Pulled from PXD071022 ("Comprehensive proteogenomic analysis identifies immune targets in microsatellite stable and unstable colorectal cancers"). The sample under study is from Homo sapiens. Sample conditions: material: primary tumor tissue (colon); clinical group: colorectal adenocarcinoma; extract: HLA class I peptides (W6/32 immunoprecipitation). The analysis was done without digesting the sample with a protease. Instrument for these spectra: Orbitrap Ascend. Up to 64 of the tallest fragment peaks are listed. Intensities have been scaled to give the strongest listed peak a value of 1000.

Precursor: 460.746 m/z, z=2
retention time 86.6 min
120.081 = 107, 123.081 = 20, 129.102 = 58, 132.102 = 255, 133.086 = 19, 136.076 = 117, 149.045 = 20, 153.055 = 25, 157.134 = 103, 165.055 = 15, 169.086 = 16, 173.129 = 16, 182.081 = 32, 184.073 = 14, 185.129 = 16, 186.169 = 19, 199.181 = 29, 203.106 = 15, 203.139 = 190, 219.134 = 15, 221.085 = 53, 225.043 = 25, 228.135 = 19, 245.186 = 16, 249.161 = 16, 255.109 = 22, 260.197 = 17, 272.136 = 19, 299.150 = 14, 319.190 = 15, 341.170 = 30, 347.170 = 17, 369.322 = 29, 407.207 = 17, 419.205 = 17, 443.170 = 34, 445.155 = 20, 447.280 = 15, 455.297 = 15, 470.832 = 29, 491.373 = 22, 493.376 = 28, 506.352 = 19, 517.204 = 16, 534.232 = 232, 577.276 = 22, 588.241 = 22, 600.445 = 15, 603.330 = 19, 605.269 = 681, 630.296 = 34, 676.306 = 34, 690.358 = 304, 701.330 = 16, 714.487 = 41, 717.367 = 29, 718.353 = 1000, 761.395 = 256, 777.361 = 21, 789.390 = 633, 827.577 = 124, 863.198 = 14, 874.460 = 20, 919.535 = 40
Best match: DRFDALAL [99%]
Molecular formula: C41H65N11O13
Calculated mass: 919.4763 Da
Observed mass: 919.477 Da
Stretches of unproven order: D1-R2
Assigned peaks: [(132.102, "y1"), (203.139, "y2"), (272.136, "b2"), (419.205, "b3"), (534.232, "b4"), (605.269, "b5"), (718.353, "b6"), (789.390, "b7"), (185.129, "y2-H2O"), (255.109, "b2-NH3"), (517.204, "b4-NH3"), (588.241, "b5-NH3"), (701.330, "b6-NH3"), (577.276, "a5"), (690.358, "a6"), (761.395, "a7"), (120.081, "F immonium")]